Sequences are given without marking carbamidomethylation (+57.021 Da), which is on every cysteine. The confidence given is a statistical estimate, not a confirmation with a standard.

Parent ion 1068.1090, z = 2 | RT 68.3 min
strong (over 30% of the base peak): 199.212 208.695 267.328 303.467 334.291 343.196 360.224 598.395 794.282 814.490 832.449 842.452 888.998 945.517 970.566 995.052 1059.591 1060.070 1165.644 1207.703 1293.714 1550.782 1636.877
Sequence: GIVTKVEDKHVDVEIINVK
Estimated probability: 0.90
Modified residues: none | Chemical formula: C95H163N25O30 | Precursor mass error: +1.7 ppm | Matched intensity: 57% | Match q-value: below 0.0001 | Protein: 30S ribosomal protein S1 (rpsA, A0ABN3ZBF6) | Measured neutral mass: 2134.203 Da
Matched peaks:
343.196	y3-NH3
360.224	y3
598.395	b6
814.490	y7
842.452	b8
945.517	b17(2+)
970.566	b9
995.052	b18(2+)
1059.591	prec-NH3(2+)
1165.644	y10
1636.877	y14

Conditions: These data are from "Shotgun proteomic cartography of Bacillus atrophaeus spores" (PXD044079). The sample material stems from Bacillus atrophaeus ATCC 9372. Sample conditions: strain: ATCC 9372; material: spores; extract: SDS-PAGE single band, trypsin digest. The proteins underwent trypsin digestion. Measured on Q Exactive HF.